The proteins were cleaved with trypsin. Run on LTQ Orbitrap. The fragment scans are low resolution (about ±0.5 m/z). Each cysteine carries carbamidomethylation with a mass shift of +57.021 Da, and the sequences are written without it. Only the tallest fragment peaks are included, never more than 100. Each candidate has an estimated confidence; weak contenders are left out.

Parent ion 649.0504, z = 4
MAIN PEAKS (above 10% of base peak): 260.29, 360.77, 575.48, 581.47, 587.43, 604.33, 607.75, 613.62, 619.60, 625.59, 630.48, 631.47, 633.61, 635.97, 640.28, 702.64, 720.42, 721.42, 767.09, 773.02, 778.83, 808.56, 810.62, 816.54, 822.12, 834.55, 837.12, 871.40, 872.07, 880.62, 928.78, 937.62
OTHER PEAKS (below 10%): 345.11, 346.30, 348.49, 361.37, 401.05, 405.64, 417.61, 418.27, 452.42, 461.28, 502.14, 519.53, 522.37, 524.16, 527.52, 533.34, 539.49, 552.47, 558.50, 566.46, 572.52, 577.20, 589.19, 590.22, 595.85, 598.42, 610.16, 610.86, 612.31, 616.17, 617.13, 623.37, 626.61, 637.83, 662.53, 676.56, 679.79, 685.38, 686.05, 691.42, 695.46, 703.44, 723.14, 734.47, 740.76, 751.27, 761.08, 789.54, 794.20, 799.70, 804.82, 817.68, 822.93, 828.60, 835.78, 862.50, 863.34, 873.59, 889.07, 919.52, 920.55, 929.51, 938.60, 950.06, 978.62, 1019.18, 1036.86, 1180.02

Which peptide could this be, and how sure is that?
KADHQDDGGIKDYGDGSNPTFDIK [0.99]

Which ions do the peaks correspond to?
y2 +IK (260.29) | y4 +FD (522.37) | y5 +T (623.37) | y6 +P (720.42) | y6++ (360.77) | y7 +N (834.55) | y9 +GS (978.62) | y18++ (950.06) | b15++ (808.56) | b15+++ (539.49) | b16++ +G (837.12) | b16+++ (558.50) | b17++ +S (880.62) | b17+++ (587.43) | b18++ +N (937.62) | b18+++ (625.59) | b17-H2O++ (871.40) | y14++ or b22+++ (778.83) | y6 iso1 (721.42)

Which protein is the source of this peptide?
Translation machinery-associated protein 46 (TMA46, Q12000), residues 314 to 337.